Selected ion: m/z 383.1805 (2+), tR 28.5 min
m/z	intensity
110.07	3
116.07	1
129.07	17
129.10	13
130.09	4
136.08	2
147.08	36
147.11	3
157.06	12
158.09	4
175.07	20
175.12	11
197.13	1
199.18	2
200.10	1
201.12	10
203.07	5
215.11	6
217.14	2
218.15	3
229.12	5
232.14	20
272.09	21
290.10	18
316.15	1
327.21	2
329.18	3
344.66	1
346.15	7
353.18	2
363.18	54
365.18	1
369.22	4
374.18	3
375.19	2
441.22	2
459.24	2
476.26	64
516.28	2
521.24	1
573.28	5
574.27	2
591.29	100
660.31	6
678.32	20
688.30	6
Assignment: SSDLMGR, 0.99
Mods: none; Molecular formula: C29H52N10O12S; Matched intensity: 84%; Neutral mass: 764.346 Da
Peaks accounted for: [(175.12, "y1 +R"), (232.14, "y2 +G"), (363.18, "y3 +M"), (476.26, "y4 +L"), (591.29, "y5 +D"), (678.32, "y6 +S"), (175.07, "b2 +SS"), (290.10, "b3 +D"), (158.09, "y1-NH3"), (215.11, "y2-NH3"), (346.15, "y3-NH3"), (459.24, "y4-NH3"), (573.28, "y5-H2O"), (574.27, "y5-NH3"), (660.31, "y6-H2O"), (157.06, "b2-H2O"), (272.09, "b3-H2O"), (147.08, "a2"), (374.18, "prec-H2O^2"), (201.12, "int DL-CO"), (203.07, "int SD"), (229.12, "int DL"), (316.15, "int SDL")]

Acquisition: Sampled organism(s): Homo sapiens. Digestion was done with trypsin. Ions fragmented via HCD.